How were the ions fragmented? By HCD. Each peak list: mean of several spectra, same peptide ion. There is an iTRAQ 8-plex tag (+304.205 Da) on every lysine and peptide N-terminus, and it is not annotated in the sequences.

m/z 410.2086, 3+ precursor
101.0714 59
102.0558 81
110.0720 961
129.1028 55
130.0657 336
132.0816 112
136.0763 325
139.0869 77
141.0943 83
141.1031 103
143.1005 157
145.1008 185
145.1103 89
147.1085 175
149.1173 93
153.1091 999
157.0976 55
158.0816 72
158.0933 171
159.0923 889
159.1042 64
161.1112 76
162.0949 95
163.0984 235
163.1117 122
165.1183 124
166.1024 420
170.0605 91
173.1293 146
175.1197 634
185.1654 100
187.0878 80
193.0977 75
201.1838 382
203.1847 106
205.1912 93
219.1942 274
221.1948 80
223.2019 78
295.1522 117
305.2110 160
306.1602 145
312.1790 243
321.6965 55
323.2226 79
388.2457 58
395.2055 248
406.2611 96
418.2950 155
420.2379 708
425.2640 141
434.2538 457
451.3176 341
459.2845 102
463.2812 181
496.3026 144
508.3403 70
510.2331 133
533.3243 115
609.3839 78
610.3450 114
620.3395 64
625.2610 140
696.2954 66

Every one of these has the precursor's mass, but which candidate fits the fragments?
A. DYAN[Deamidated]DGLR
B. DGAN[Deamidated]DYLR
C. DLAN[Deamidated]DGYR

Best fit: C
b and y ions matched in the spectrum: 2 for A, 2 for B and 7 for C.

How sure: almost certain, 99%
Peak labels:
immonium Y 136.0763
y1-NH3 158.0933
y1 175.1197
whole tag 305.2110
y3 395.2055
b1 420.2379
y4 510.2331
b2 533.3243
y5 625.2610
y6 696.2954